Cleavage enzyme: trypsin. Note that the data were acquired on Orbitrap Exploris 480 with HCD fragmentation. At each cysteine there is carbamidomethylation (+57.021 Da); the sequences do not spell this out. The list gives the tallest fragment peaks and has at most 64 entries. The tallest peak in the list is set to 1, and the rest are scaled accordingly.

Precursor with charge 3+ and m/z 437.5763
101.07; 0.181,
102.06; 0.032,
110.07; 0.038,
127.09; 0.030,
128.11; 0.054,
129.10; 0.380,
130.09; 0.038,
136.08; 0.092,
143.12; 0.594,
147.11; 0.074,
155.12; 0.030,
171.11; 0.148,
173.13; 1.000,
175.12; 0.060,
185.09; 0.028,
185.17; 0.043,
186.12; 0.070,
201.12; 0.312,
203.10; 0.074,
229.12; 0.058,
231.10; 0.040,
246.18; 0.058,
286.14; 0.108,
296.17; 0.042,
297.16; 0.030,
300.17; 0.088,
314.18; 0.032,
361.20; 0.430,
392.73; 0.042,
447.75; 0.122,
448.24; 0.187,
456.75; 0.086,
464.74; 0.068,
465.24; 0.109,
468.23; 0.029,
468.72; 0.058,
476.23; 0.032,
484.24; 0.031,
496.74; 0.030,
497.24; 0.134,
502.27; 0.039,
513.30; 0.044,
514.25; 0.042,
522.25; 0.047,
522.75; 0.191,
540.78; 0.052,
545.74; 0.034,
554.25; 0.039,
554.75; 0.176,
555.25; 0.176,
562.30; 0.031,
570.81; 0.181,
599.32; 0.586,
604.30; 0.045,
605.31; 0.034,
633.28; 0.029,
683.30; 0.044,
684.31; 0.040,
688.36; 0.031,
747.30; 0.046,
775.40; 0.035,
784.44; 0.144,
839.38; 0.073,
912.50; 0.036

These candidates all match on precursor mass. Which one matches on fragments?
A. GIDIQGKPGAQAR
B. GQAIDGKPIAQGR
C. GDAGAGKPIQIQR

It's A: GIDIQGKPGAQAR.

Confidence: almost certain, 99%
Peak annotations:
  175.12 y1
  502.27 y5
  599.32 y6
  300.17 y6++
  784.44 y8
  392.73 y8++
  912.50 y9
  456.75 y9++
  570.81 y11++
  171.11 b2
  286.14 b3
  448.24 y9-NH3++
  562.30 y11-NH3++
  143.12 a2
  314.18 int. QGK
  101.07 Q immonium